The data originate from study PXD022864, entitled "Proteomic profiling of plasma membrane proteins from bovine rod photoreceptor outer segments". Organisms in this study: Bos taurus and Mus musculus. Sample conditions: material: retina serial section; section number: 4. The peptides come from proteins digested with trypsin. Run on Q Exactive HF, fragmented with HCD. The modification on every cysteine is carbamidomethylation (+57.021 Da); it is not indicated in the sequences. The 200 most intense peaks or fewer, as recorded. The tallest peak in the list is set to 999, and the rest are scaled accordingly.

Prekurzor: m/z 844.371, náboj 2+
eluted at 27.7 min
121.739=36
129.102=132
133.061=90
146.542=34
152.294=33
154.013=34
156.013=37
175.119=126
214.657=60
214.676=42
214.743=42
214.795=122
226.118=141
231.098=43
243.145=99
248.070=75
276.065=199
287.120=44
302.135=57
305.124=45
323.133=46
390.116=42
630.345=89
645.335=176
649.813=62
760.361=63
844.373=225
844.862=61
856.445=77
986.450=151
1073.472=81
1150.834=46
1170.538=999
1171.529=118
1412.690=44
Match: DCNKPSPEDNIQDR
Estimated probability: 99%
Modifications: only the fixed ones
Order not shown by the fragments: D1-C2, P7-E8, N10-D13
Ion assignments: y10 at 1170.538, precursor(2+) at 844.373, b2 at 276.065, y5 at 645.335, y8 at 986.450, y1 at 175.119, NK internal at 243.145, y9 at 1073.472, a2 at 248.070, y6 at 760.361, y11(2+) at 649.813, y12 at 1412.690, b3 at 390.116